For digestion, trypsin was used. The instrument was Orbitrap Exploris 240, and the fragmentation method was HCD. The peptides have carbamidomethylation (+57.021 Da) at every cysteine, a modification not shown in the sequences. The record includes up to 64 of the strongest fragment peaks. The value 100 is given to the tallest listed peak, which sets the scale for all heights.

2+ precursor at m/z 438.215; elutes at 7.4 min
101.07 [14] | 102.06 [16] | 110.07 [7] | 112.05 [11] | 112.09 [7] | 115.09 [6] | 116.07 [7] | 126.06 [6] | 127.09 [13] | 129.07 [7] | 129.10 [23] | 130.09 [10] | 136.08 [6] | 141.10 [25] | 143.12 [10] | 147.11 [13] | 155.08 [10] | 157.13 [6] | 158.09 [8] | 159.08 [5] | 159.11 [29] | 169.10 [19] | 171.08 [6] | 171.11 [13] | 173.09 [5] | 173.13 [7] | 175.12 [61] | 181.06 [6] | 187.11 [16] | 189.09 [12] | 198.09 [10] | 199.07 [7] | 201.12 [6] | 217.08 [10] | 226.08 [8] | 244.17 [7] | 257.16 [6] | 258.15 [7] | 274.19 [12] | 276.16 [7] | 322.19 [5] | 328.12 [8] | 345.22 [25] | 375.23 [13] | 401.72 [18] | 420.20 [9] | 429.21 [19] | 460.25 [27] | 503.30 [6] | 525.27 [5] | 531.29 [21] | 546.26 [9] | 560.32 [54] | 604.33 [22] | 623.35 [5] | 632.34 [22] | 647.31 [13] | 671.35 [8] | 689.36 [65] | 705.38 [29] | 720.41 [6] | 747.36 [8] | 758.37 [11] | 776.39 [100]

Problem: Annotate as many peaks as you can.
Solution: 175.12 y1, 274.19 y2, 345.22 y3, 460.25 y4, 531.29 y5, 632.34 y6, 747.36 y7, 158.09 y1-NH3, 257.16 y2-NH3, 226.08 b2-H2O, 328.12 b3-NH3, 101.07 a1, 429.21 precursor-H2O++, 112.09 immonium R-NH3

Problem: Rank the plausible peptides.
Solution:
1) QDTADAVR (near certain, 99%)
Likely co-fragmented peptide: VSEGQTVR (2+), giving 187.11 b2, 375.23 y3, 503.30 y4, 560.32 y5, 689.36 y6, 776.39 y7